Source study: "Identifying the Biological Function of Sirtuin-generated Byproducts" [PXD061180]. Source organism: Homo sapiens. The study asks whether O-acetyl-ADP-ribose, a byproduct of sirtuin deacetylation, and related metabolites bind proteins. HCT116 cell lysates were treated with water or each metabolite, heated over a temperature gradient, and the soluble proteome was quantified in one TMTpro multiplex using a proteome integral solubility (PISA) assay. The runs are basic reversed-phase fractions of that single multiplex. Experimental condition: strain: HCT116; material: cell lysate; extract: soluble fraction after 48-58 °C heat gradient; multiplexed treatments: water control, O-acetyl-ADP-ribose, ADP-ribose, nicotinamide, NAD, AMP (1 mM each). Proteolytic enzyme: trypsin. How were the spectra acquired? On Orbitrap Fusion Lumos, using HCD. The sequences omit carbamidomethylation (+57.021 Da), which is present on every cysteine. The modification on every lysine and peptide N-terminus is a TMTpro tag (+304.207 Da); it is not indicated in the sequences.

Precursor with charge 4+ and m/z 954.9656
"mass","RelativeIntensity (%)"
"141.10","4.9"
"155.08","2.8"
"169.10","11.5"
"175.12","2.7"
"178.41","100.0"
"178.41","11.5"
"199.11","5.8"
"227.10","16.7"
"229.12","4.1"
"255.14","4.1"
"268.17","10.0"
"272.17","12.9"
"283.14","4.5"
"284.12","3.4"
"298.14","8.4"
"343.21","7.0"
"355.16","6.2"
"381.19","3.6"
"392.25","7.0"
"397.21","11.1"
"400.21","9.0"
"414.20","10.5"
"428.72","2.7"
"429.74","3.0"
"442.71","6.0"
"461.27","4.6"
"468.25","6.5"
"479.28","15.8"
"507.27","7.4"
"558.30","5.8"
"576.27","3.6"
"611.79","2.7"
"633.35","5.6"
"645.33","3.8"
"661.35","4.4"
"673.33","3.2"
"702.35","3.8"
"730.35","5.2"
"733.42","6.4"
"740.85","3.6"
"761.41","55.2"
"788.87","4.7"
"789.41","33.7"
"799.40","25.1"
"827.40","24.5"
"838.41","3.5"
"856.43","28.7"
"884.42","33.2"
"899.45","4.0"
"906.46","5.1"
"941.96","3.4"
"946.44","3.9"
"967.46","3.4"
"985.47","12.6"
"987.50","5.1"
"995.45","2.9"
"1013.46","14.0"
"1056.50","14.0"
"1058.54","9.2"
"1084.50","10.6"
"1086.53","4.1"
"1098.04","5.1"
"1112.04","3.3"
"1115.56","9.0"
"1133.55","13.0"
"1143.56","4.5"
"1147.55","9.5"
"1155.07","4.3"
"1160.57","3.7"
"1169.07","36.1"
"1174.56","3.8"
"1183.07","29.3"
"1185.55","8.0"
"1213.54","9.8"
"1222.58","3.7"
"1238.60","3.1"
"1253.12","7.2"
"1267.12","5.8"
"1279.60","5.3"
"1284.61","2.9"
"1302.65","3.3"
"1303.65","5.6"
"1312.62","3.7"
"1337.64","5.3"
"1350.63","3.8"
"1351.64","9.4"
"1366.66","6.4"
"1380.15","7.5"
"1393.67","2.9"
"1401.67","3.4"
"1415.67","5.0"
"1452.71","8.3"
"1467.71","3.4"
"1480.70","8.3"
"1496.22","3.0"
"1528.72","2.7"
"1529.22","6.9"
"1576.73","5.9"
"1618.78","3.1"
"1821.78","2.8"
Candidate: SSPGQPEAGPEGAQERPSQAAPAVEAEGPGS[Formyl]SQAPR [possible]; SSPGQPEAGPEGAQERPSQAAPAVEAEGPGSS[Formyl]QAPR [unlikely]
The doubt is over which residue is modified.
Observed mass: 3815.833 Da
Annotated peaks, assuming the first:
ion	m/z
internal-AP-CO	141.10
internal-PG	155.08
internal-AP	169.10
y(1)	175.12
internal-PE-CO	199.11
internal-PE	227.10
internal-VE	229.12
y(2)-NH3	255.14
internal-PAV	268.17
y(2)	272.17
internal-PGQ	283.14
internal-GPE	284.12
internal-PEA	298.14
y(3)	343.21
internal-QPE	355.16
b(1)	392.25
internal-PAVE	397.21
y(8)^2+	414.20
y(9)^2+	442.71
b(2)-H2O	461.27
internal-PAVEA	468.25
b(2)	479.28
y(5)	558.30
b(4)	633.35
y(6)	673.33
y(7)	730.35
a(5)	733.42
y(15)^2+	740.85
b(5)	761.41
y(8)	827.40
y(9)	884.42
b(16)^2+	941.96
b(7)	987.50
y(10)-H2O	995.45
y(10)	1013.46
b(8)	1058.54
y(11)	1084.50
b(19)^2+	1098.04
b(9)	1115.56
b(20)^2+	1133.55
b(21)-NH3^2+	1160.57
b(21)^2+	1169.07
y(23)^2+	1174.56
y(12)	1213.54
y(25)^2+	1238.60
b(23)^2+	1253.12
b(24)^2+	1302.65
y(13)	1312.62
y(27)^2+	1351.64
y(28)^2+	1380.15
y(29)^2+	1415.67
y(15)	1480.70
y(31)^2+	1528.72
y(31)^2+ isotope	1529.22